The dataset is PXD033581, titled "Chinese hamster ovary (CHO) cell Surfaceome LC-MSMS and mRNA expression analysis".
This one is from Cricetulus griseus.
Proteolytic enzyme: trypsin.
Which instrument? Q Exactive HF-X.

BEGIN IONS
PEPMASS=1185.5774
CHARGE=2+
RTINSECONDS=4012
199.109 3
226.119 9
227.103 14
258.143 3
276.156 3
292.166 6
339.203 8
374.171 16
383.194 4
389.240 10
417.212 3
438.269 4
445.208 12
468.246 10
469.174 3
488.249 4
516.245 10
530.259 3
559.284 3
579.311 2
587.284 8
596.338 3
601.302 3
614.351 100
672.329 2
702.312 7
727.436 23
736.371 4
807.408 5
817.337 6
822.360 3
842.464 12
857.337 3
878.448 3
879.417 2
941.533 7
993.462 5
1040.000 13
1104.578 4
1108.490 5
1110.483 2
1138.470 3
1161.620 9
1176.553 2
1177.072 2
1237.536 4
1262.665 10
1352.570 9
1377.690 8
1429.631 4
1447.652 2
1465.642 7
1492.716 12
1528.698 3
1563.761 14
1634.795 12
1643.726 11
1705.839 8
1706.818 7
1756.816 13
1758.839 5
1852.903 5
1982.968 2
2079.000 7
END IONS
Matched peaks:
- y2, 276.16
- y3, 389.24
- y5, 614.35
- y6, 727.44
- y7, 842.46
- y8, 941.53
- y10, 1161.62
- y11, 1262.67
- y12, 1377.69
- y13, 1492.72
- y14, 1563.76
- y15, 1634.80
- y16, 1705.84
- y17, 1852.90
- y19, 2079.00
- y19^2, 1040.00
- b2, 292.17
- b6, 736.37
- b7, 807.41
- b8, 878.45
- b9, 993.46
- b10, 1108.49
- b13, 1429.63
- b14, 1528.70
- b15, 1643.73
- b15^2, 822.36
- b16, 1756.82
- y2-H2O, 258.14
- y5-H2O, 596.34
- prec-NH3^2, 1177.07
- int PE-CO, 199.11
- int PQ, 226.12
- int PE, 227.10
- int IPQ, 339.20
- int PEF, 374.17
- int PEFA, 445.21
- int PQLE, 468.25
- int PEFAA, 516.25
- int PEFAAA, 587.28
Possible identities:
1) YKPEFAAAN(+0.98)DTGYVDIPQLEK (0.99)
Theoretical neutral mass: 2369.1427 Da
Precursor mass error: -1.0 ppm
Share of listed intensity explained: 81%
Backbone bonds with an ion: 15 of 20
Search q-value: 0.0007
Source protein: Cathepsin L (LOC100768693, G3INC5)
Position in protein: 213-233
Species: Cricetulus griseus
Observed mass: 2369.140 Da